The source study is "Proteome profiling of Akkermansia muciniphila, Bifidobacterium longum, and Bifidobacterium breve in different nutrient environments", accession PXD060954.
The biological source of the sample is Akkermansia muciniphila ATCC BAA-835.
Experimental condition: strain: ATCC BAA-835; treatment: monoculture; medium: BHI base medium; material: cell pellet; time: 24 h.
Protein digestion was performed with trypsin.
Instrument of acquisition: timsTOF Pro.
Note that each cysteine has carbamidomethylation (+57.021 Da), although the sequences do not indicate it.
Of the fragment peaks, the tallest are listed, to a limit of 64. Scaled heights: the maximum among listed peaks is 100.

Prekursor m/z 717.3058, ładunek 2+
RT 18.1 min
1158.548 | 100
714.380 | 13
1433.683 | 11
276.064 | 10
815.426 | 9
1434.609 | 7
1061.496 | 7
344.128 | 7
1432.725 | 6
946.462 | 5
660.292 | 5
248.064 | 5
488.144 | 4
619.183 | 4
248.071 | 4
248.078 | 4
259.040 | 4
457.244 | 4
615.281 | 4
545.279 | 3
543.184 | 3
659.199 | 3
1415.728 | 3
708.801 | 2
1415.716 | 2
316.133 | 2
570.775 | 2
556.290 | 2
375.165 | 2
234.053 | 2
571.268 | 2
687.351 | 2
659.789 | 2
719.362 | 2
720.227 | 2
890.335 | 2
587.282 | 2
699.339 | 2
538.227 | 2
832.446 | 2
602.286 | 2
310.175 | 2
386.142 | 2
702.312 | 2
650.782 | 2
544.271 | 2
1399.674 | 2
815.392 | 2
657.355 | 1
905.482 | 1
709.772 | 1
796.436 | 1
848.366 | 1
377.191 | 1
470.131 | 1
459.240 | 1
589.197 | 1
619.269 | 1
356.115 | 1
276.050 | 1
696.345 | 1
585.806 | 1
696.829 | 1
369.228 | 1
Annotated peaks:
248.071,a2
276.064,b2
310.175,y2
344.128,int. PDM
457.244,y3
470.131,b4-H2O
488.144,b4
544.271,y4
570.775,y10-H2O(2+)
571.268,y10-NH3(2+)
615.281,int. PDMTGL
619.183,b5
650.782,y11-H2O(2+)
657.355,y5
659.789,y11(2+)
708.801,precursor-NH3(2+)
714.380,y6
720.227,b6
815.426,y7
890.335,b8
946.462,y8
1061.496,y9
1158.548,y10
Top candidate: DCPDMTGLSFYK [99%]
Modified residues: only the fixed ones
Elemental formula: C62H92N14O21S2
Monoisotopic mass: 1432.6003 Da
Backbone bonds with an ion: 10 of 11
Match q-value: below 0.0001
Protein: Organic solvent tolerance protein OstA-like protein (Amuc_1439, B2UKY8)
Residues: 301-312
Protein's organism: Akkermansia muciniphila
Observed mass: 1432.597 Da
Stretches of unproven order: Y11-K12